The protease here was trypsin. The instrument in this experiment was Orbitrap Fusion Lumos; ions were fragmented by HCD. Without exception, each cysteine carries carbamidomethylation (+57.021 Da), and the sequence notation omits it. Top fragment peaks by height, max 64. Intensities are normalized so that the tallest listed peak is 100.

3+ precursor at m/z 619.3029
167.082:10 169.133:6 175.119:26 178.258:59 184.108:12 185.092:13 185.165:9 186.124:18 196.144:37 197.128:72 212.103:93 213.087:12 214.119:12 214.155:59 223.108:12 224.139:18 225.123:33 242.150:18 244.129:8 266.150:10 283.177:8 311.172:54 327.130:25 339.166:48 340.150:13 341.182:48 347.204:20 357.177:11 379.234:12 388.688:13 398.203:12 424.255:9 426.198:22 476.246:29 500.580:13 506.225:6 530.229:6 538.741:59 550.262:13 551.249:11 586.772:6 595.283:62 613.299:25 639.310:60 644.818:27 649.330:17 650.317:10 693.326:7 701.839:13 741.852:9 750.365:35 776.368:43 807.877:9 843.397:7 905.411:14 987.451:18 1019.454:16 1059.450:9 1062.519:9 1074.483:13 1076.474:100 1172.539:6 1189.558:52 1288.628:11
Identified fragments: y1 at 175.119; y3 at 347.204; y4 at 476.246; y5 at 639.310; y6 at 776.368; y6^2+ at 388.688; y7 at 905.411; y8 at 1019.454; y9 at 1076.474; y9^2+ at 538.741; y10 at 1189.558; y10^2+ at 595.283; y11 at 1288.628; y11^2+ at 644.818; y12^2+ at 701.839; y13^2+ at 750.365; y13^3+ at 500.580; y14^2+ at 807.877; b2 at 242.150; b3 at 357.177; y9-17 at 1059.450; y9-17^2+ at 530.229; y10-17 at 1172.539; y10-17^2+ at 586.772; y12-17^2+ at 693.326; y13-17^2+ at 741.852; b2-18 at 224.139; b2-17 at 225.123; b3-18 at 339.166; b3-17 at 340.150; b5-18 at 550.262; b5-17 at 551.249; b6-18 at 649.330; b6-17 at 650.317; b10-18 at 1062.519; a2 at 214.155; prec-18^3+ at 613.299; internal PN-28 at 184.108; internal DP-28 at 185.092; internal NV-28 at 186.124; internal PN at 212.103; internal DP at 213.087; internal NV at 214.119; internal PNV at 311.172; internal DPN at 327.130; internal PNVI at 424.255; internal DPNV at 426.198
Candidates, best first: {"QLDPNVIGNEHYETAR": "firm"}
Molecular formula: C79H122N24O28 | Precursor mass error: +0.4 ppm | Cleavages seen: 13 of 15 | Measured neutral mass: 1854.887 Da | Order not fixed by the main ion series: Q1-L2, T14-A15